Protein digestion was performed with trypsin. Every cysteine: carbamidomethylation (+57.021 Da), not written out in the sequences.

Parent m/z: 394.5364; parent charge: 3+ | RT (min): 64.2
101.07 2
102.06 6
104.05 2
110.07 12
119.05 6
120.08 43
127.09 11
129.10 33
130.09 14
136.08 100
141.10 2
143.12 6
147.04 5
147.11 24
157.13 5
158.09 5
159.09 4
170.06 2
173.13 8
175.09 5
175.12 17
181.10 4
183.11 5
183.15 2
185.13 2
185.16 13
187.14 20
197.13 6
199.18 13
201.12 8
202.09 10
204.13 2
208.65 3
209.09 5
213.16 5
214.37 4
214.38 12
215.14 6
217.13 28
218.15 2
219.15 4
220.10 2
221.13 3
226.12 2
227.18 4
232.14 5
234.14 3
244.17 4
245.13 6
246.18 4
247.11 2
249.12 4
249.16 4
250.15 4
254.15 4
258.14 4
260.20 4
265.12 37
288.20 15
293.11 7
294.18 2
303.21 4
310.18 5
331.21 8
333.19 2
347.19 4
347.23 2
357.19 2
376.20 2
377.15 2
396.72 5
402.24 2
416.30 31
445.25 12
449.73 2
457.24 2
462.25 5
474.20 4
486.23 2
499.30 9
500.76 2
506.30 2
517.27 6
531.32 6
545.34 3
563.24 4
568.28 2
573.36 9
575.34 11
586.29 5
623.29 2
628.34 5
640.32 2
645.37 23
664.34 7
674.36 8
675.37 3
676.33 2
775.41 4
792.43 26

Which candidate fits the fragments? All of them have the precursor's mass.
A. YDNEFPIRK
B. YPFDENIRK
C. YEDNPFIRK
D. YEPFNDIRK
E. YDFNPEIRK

D, sequence YEPFNDIRK.

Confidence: 99%
Peak assignments: 147.11 = y1, 303.21 = y2, 416.30 = y3, 208.65 = y3^2, 531.32 = y4, 645.37 = y5, 792.43 = y6, 396.72 = y6^2, 445.25 = y7^2, 293.11 = b2, 129.10 = y1-18, 130.09 = y1-17, 628.34 = y5-17, 775.41 = y6-17, 500.76 = y8-18^2, 265.12 = a2, 217.13 = internal PF-28, 245.13 = internal PF, 377.15 = internal FND, 474.20 = internal PFND, 102.06 = imm E, 120.08 = imm F, 136.08 = imm Y